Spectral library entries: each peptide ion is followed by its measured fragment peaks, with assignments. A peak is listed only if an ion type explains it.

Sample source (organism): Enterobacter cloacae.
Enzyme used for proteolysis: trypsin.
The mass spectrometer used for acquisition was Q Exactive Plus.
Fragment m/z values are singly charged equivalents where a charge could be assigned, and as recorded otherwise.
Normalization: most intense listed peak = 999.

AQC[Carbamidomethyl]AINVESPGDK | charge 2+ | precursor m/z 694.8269
	101.071 (168) Imm-Q
	102.056 (80) Imm-E
	127.087 (295) int PG-CO
	129.103 (396) y1-H2O
	130.086 (68) y1-NH3
	133.044 (132) Imm-C(cam)
	147.113 (205) y1
	155.082 (75) int PG
	183.078 (355) b2-NH3
	200.103 (728) b2
	204.080 (92) int C[Carbamidomethyl]A-CO
	232.076 (251) int C[Carbamidomethyl]A
	262.139 (89) y2
	343.108 (182) b3-NH3
	345.162 (98) int C[Carbamidomethyl]AI
	360.134 (315) b3
	416.215 (999) y4
	503.248 (735) y5
	632.287 (435) y6
	731.353 (189) y7
	845.407 (718) y8
	958.477 (540) y9
	1029.504 (444) y10
	1189.547 (848) y11
Probability correct: 99%